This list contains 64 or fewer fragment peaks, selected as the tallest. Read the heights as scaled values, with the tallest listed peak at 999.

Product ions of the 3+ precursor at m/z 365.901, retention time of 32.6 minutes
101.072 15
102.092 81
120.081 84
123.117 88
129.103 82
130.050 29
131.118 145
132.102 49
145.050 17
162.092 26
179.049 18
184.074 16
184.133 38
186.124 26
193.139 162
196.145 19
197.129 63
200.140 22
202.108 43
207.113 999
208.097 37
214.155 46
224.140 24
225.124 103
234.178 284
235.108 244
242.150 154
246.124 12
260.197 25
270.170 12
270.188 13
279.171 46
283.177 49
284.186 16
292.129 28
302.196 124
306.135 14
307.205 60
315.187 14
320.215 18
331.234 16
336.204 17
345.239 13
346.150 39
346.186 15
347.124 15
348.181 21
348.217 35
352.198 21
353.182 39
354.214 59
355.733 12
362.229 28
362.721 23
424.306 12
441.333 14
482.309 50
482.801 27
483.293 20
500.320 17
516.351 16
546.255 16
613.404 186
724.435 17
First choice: LQLQPGKAKL - 99%
Calculated monoisotopic mass: 1094.6812 Da | Share of listed intensity explained: 19% | Backbone bonds with an ion: 6 of 9 | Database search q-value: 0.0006 | Taxon: Mus musculus | Order not shown by the fragments: L1-Q2, L3-Q4, G6-K7
Peaks accounted for: y6 613.404, b2 242.150, b2-NH3 225.124, y6++ 307.205, y1 132.102, a2 214.155, b9++ 482.801, y2 260.197, b2-H2O 224.140, y7-NH3++ 362.721, b4 483.293, y7-NH3 724.435, y3 331.234, y5 516.351, imm Q 101.072

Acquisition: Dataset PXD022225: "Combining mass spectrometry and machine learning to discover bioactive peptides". Species of origin: Mus musculus. These are peptides measured without any protease digest. How were the ions fragmented? By HCD.